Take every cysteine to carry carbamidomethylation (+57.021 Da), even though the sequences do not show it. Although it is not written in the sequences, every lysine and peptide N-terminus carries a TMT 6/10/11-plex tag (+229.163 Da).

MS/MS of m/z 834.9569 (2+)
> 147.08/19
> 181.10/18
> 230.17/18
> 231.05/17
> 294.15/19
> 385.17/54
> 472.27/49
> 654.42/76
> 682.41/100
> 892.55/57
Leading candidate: QGGPIPIVPTADFQ - 90%
Modified residues: only the fixed ones | Share of listed intensity explained: 92% | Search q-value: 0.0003 | Neutral mass: 1667.899 Da | Cleavage: one end was not made by the enzyme | Stretches of unproven order: Q1-G3, P4-I5, P6-I7, V8-D12
Identified fragments:
> 147.08/19 y1
> 181.10/18 ?
> 230.17/18 tag ion
> 231.05/17 ?
> 294.15/19 y2
> 385.17/54 internal-PTAD
> 472.27/49 b3
> 654.42/76 a5
> 682.41/100 b5
> 892.55/57 b7

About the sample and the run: organism=Danio rerio. Conditions of this sample: material: liver; time: 21 days exposure. The enzyme used for digestion was trypsin. The instrument was Q Exactive.